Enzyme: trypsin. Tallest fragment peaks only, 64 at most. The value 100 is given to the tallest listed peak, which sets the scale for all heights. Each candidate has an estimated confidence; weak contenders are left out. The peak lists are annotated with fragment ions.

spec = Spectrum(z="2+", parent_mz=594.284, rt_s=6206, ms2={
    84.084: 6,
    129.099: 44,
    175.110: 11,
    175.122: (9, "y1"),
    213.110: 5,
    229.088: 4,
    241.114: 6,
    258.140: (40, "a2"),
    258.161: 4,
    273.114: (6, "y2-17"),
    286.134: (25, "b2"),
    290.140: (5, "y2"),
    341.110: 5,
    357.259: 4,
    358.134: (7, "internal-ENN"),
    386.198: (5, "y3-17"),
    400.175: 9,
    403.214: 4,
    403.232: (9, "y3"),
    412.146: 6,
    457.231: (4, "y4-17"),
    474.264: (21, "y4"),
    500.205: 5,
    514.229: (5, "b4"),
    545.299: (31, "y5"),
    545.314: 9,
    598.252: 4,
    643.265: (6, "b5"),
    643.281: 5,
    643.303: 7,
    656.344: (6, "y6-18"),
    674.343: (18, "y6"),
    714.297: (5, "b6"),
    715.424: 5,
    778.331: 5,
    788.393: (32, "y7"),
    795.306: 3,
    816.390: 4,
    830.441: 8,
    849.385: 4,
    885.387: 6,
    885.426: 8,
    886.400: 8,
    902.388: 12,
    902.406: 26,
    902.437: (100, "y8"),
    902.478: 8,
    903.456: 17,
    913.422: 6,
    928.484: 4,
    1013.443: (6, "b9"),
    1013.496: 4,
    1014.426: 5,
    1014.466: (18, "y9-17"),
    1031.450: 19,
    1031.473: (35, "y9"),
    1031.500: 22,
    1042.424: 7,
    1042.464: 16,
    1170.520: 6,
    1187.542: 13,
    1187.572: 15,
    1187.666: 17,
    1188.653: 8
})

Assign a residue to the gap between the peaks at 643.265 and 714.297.
That is a gap of 71.032, so it matches alanine (A) (residue mass 71.037).

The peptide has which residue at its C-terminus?
Residue: arginine (R).

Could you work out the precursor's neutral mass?
Mass (neutral) 1186.553 Da, computed as (m/z − 1.00728) × 2.

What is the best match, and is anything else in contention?
(+57.02)-VENNEAALDR (probable)

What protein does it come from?
Flagellar biosynthesis anti-sigma factor FlgM (EGW01_02495, A0A1V3AU39, Helicobacter pylori), residues 35 to 44 (other genes whose proteins hold it: 7).

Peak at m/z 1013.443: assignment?
At m/z 1013.443: b9, corresponding to the first 9 residues (VENNEAALD), charge 1+.

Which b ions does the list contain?
b2, b4, b5, b6 and b9.

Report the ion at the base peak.
The ion observed at m/z 902.437 is y8. It represents the last 8 residues (NNEAALDR), charge 1+.